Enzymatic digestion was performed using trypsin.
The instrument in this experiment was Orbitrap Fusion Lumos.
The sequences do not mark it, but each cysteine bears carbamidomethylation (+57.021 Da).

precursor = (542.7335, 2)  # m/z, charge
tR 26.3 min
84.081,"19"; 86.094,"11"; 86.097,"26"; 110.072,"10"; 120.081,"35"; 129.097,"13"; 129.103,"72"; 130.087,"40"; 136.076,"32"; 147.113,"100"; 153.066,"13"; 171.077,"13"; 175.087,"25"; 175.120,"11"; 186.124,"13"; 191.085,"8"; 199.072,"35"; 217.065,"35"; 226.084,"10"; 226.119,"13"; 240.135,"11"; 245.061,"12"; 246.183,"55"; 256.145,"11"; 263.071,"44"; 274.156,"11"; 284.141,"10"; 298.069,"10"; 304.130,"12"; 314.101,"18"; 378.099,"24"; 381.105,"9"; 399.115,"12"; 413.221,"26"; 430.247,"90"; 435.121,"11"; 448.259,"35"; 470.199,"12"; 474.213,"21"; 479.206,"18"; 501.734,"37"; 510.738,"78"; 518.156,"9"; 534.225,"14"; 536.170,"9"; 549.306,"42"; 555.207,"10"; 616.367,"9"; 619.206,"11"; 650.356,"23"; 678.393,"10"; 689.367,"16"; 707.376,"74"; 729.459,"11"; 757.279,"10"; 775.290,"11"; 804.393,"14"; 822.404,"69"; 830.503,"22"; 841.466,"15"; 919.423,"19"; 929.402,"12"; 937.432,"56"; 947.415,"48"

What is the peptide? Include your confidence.
M(ox)DDGTTW(ox)VK
Confidence in the match: 90%
Close rivals: none

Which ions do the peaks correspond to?
147.113 y1+, 246.183 y2+, 448.259 y3+, 549.306 y4+, 650.356 y5+, 707.376 y6+, 822.404 y7+, 937.432 y8+, 263.071 b2+, 378.099 b3+, 435.121 b4+, 536.170 b5+, 129.103 y1-H2O+, 130.087 y1-NH3+, 430.247 y3-H2O+, 689.367 y6-H2O+, 804.393 y7-H2O+, 919.423 y8-H2O+, 199.072 b2-CH4SO+, 245.061 b2-H2O+, 314.101 b3-CH4SO+, 518.156 b5-H2O+, 619.206 b6-H2O+, 775.290 b7-CH4SO+, 510.738 parent-CH4SO++, 534.225 parent-NH3++, 304.130 int(TW(ox)), 84.081 imm. K-NH3

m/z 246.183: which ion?
The ion y2+ accounts for m/z 246.183: the last 2 residues (VK), charge 1+.

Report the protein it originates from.
Uncharacterized protein (CTM59_11410, A0A2M8TIR9), residues 216 to 224 (not unique: other genes encoding it, 12).

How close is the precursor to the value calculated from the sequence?
Calculation gives m/z 542.7344, hence an error of -1.7 ppm.